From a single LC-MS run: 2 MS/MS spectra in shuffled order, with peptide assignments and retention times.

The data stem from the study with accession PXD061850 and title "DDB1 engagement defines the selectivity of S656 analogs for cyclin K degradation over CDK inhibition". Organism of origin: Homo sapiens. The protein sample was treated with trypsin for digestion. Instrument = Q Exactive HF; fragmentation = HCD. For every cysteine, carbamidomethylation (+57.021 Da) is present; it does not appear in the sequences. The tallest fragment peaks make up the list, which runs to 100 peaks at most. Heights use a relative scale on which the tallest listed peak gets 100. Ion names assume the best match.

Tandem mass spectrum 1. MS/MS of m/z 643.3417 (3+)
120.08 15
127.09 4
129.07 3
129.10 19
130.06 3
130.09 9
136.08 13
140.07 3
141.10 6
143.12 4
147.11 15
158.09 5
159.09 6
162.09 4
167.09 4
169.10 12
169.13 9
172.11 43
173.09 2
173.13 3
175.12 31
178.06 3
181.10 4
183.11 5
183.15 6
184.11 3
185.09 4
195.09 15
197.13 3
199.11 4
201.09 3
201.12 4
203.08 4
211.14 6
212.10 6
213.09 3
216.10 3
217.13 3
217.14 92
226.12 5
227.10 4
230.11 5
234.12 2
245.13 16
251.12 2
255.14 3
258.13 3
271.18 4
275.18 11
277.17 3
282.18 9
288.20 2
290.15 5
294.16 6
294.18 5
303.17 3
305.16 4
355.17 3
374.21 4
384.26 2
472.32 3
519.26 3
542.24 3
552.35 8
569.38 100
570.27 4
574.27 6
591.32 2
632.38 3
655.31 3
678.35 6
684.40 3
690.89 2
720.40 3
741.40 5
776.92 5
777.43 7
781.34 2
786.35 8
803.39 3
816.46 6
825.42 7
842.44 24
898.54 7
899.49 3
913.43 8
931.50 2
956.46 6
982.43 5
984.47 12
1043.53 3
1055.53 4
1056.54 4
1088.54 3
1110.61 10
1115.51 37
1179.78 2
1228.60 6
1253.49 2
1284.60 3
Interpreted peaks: 569.38 y5; 217.14 a2; 175.12 y1; 842.44 y15 2+; 245.13 b2; 1110.61 y10; 282.18 int. PAL; 552.35 y5-NH3; 777.43 y14 2+ 13C; 898.54 y8; 158.09 y1-NH3; 776.92 y14 2+; 741.40 y13 2+; 271.18 y2-NH3; 684.40 y6; 542.24 int. PDTLD; 472.32 y4; 288.20 y2; 384.26 y3-NH3; 690.89 y12 2+
Best hit: MIMATNRPDTLDPALLR
Probability: 0.99
tR = 91.0 min

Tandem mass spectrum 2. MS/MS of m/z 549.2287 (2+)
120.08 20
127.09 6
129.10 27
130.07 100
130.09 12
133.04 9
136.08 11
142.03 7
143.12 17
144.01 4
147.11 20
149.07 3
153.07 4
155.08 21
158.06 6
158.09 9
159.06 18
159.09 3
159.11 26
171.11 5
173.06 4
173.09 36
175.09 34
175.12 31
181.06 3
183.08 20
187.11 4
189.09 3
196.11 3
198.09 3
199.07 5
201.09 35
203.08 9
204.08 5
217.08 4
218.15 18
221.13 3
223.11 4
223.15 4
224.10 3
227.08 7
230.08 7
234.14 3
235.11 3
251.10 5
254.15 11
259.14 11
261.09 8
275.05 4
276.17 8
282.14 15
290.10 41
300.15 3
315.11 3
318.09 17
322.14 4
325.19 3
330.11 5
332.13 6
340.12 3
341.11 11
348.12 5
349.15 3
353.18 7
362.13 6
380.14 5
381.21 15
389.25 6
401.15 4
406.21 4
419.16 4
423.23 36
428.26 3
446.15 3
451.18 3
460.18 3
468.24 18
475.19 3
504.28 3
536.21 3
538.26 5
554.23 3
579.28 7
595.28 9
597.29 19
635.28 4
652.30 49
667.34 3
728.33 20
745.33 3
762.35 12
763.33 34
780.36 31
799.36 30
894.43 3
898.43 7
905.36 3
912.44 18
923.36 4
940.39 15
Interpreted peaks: 130.07 a1; 652.30 y6; 290.10 a2; 423.23 y3; 763.33 y7-NH3; 175.12 y1; 780.36 y7; 120.08 immonium F; 318.09 b2; 940.39 y8; 762.35 y7-H2O; 259.14 y2-NH3; 595.28 y5; 133.04 immonium C(cam); 158.09 y1-NH3; 276.17 y2; 230.08 int. GGD; 158.06 b1; 538.26 y4; 406.21 y3-NH3; 923.36 y8-NH3; 635.28 y6-NH3; 446.15 b3
Best hit: (+26)-MCQGGDFTR
Probability: 0.90
tR = 43.3 min